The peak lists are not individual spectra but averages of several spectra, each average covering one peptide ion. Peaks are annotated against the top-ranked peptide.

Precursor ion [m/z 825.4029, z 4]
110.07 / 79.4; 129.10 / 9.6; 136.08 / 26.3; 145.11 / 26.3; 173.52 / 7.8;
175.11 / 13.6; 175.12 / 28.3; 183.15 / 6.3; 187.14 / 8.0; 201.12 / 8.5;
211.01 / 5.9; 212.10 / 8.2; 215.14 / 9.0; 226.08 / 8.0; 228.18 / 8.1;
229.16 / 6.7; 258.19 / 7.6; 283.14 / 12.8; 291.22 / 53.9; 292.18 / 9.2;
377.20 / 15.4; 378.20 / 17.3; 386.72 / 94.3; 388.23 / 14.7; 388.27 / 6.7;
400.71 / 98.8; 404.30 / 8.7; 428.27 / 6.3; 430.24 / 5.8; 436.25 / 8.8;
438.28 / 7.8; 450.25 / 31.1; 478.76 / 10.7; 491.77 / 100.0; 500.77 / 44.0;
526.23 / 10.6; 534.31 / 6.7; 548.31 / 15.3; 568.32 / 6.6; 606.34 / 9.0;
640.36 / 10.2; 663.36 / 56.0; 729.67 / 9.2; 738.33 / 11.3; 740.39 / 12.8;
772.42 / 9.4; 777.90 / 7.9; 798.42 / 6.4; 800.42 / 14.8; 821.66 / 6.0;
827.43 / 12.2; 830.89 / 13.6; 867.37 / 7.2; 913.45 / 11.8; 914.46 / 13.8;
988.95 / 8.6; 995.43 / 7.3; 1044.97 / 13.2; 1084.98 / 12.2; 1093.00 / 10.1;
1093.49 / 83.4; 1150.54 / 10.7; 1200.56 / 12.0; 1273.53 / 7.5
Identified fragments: 175.12 is y1; 377.20 is y3; 738.33 is y6; 867.37 is y7; 995.43 is y8; 1273.53 is y10; 830.89 is y12²⁺; 1044.97 is y16²⁺; 1093.49 is y17²⁺; 1200.56 is y19²⁺; 292.18 is b1; 606.34 is b4; 663.36 is b5; 800.42 is b6; 400.71 is b6²⁺; 450.25 is b7²⁺; 500.77 is b8²⁺; 1084.98 is y17-NH3²⁺; 491.77 is b8-H2O²⁺; 548.31 is b9-H2O²⁺; 772.42 is a6; 187.14 is TI-CO internal; 201.12 is LS internal; 215.14 is TI internal; 283.14 is PGQ internal; 388.23 is DK(+144.10) internal; 526.23 is PGQQD internal; 798.42 is PGQQDK(+144.10) internal; 110.07 is immonium H; 145.11 is tag ion
ID: (+144.10)-FLSNGHVTIPGQQDK(+144.10)DMFQETMEAMR (near certain)
Chemical formula: C136[13C]6H224N38[15N]2O44S3
Calculated mass: 3297.5824 Da
Matched intensity: 63%
Backbone bonds with an ion: 15 of 25

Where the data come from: The sample was obtained from Plasmodium falciparum. Fragmentation was carried out by HCD.